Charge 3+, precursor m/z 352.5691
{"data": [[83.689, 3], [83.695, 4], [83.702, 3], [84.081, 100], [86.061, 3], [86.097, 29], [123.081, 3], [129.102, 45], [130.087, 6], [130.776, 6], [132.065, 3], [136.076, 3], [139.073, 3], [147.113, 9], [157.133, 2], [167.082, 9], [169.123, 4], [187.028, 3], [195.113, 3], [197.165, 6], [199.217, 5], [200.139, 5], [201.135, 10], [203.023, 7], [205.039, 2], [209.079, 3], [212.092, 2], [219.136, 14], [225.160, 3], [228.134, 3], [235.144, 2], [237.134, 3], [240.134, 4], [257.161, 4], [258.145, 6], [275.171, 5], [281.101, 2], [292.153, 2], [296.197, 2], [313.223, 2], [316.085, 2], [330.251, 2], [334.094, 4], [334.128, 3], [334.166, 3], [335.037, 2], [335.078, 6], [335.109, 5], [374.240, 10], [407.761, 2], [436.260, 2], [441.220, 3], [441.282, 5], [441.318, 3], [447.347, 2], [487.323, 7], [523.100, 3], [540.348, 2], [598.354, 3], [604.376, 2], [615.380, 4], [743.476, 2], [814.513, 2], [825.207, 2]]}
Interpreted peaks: 84.081 = imm K-NH3 | 86.097 = imm L/I | 129.102 = y_1-H2O | 130.087 = y_1-NH3 | 147.113 = y_1 | 225.160 = b_2-NH3 | 257.161 = y_2-H2O | 258.145 = y_2-NH3 | 275.171 = y_2 | 296.197 = b_3-NH3 | 313.223 = b_3 | 374.240 = y_3 | 407.761 = y_7++ | 441.282 = int(IAKQ) | 441.318 = b_4 | 487.323 = y_4 | 598.354 = y_5-NH3 | 615.380 = y_5 | 743.476 = y_6 | 814.513 = y_7
Peptide candidates:
1) KIAKQIVQK (0.99)
Calculated mass: 1054.6863 Da; Precursor error: -0.8 ppm; Bond coverage: 7 of 8; Source protein: Ubiquitin-conjugating enzyme E2 G2 (UBE2G2, P60604); Protein's organism: Homo sapiens

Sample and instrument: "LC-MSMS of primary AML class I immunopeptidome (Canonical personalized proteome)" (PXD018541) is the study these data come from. The origin of the sample is Homo sapiens. Experimental condition: material: leukemic blasts; clinical group: acute myeloid leukemia; extract: MHC class I peptides. Protease digestion: not performed. Mass spectrometer: Q Exactive HF.